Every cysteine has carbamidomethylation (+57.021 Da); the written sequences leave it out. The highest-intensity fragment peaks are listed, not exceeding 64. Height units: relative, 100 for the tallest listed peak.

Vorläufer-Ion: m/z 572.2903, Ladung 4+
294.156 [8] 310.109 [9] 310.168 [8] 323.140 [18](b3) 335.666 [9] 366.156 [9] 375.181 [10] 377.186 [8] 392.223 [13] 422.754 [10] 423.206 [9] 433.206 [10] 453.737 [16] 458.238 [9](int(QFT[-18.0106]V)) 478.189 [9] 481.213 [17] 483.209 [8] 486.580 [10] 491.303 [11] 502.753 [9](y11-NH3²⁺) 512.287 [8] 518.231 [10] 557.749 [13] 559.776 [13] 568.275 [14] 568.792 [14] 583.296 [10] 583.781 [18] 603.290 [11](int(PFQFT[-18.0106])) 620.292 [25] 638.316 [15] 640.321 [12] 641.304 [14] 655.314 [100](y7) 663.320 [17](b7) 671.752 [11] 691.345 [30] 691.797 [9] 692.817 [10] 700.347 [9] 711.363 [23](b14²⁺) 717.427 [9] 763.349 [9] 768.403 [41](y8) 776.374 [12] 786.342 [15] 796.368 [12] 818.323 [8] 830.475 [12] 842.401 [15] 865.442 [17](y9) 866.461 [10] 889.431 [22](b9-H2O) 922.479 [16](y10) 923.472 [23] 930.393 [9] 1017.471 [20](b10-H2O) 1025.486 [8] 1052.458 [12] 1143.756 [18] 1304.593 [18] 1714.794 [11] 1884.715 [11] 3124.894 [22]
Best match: GQHVPGSPFQFT[-18.0106]VGPLGEGGAHK
How sure: 0.30

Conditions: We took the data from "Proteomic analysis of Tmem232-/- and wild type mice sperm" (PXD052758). Species of origin: Mus musculus. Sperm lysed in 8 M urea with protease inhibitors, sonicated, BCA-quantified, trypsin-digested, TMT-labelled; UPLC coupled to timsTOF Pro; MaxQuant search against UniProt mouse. Sample details: material: sperm from caudal epididymis; time: 8 weeks old; multiplexed genotypes: Tmem232 knockout and wild type. Protease used: trypsin. Analysis was carried out on timsTOF Pro. Peaks come from MaxQuant's processed lists, in which most multiply charged fragments are given as 1+.